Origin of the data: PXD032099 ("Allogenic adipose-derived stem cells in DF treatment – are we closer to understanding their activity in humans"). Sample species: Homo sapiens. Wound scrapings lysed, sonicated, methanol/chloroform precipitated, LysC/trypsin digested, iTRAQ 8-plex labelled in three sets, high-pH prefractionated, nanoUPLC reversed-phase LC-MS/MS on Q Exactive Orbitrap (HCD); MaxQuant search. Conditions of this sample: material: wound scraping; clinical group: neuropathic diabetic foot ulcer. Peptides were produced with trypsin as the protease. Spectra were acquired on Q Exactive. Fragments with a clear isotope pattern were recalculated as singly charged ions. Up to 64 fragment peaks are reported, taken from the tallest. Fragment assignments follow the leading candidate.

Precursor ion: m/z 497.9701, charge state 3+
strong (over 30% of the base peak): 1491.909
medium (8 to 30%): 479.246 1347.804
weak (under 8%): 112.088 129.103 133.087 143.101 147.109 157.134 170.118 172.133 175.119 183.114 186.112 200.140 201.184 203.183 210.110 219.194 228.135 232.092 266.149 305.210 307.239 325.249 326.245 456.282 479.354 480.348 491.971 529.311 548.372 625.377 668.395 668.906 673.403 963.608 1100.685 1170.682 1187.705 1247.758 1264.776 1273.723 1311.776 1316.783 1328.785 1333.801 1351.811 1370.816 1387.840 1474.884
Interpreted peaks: 175.119 [y1 +R] | 529.311 [y5] | 1264.776 [y8 +FK(itraq8)R] | 228.135 [b2 +NI] | 963.608 [b5 +FK(itraq8)R] | 1100.685 [y7-NH3] | 1247.758 [y8-NH3] | 200.140 [a2] | 491.971 [precursor-H2O^3+] | 1491.909 [precursor] | 112.088 [Imm-R-NH3]
Suggested sequence: NIFK(itraq8)RPLGSR
Confidence: doubtful